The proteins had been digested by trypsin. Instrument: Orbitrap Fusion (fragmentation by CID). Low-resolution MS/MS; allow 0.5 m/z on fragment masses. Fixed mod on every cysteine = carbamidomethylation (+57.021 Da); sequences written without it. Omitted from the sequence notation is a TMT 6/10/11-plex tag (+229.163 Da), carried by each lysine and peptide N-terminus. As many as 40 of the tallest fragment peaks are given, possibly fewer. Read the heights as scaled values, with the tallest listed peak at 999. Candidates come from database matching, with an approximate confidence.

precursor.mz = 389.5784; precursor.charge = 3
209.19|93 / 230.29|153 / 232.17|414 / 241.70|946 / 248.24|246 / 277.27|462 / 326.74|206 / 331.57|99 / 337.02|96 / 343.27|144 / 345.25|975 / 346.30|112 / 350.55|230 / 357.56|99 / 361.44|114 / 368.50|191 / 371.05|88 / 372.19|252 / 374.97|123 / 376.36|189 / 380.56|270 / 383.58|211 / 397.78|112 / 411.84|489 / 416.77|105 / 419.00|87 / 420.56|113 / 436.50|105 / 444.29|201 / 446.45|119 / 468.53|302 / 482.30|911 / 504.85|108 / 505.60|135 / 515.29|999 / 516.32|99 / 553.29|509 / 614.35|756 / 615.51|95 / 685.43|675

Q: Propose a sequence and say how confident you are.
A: TIAVAHIGR - 0.99

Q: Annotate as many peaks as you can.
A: 232.17 (y2), 241.70 (y4++), 277.27 (y5++), 326.74 (y6++), 343.27 (b5++), 345.25 (y3), 383.58 (parent-H2O+++), 411.84 (b6++), 419.00 (y8++), 444.29 (b2), 468.53 (b7++), 482.30 (y4), 515.29 (b3), 516.32 (b3 isotope), 553.29 (y5), 614.35 (b4), 615.51 (b4 isotope), 685.43 (b5)

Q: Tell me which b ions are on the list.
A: b2, b3, b4, b5, b6 and b7.

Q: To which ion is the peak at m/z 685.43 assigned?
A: The peak at m/z 685.43 comes from b5, that is, the first 5 residues (TIAVA), charge 1+.